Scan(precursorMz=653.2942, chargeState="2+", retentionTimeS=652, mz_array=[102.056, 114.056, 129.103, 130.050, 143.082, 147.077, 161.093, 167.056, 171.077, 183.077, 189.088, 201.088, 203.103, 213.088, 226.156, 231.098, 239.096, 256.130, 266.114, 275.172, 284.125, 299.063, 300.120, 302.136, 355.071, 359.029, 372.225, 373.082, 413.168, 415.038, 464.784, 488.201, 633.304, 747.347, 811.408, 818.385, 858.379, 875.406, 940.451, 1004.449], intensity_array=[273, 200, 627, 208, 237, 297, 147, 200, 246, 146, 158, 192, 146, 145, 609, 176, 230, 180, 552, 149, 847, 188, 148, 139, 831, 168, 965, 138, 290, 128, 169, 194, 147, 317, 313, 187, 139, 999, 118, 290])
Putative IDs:
1. [Acetyl]-ASTEGANNM[Oxidation]PKQ: 0.99
Theoretical neutral mass: 1304.5667 Da | Precursor error: +5.5 ppm | Intensity explained: 68% | Bonds covered: 10 of 11 | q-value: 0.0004 | Organism: Mus musculus
Peak assignments: 102.056 immonium E; 114.056 b(1); 130.050 y(1)-NH3; 147.077 y(1); 161.093 internal ST-CO; 171.077 internal ST-H2O; 183.077 b(2)-H2O; 189.088 internal ST; 201.088 b(2); 203.103 internal TE-CO; 213.088 internal TE-H2O; 226.156 internal PK; 231.098 internal TE; 275.172 y(2); 284.125 b(3)-H2O; 302.136 b(3); 372.225 y(3); 413.168 b(4)-H2O; 488.201 b(5); 633.304 y(5); 747.347 y(6); 811.408 y(8)-CH4SO; 818.385 y(7); 858.379 y(8)-NH3; 875.406 y(8); 940.451 y(9)-CH4SO; 1004.449 y(9)

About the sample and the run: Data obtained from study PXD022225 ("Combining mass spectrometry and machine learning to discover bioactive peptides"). Organism of origin: Mus musculus. Conditions of this sample: material: brain; strain: C57BL/KS; genotype: Lepr db/+; health: lean control; time: age 15 weeks. Protease: none. Fragmented using HCD.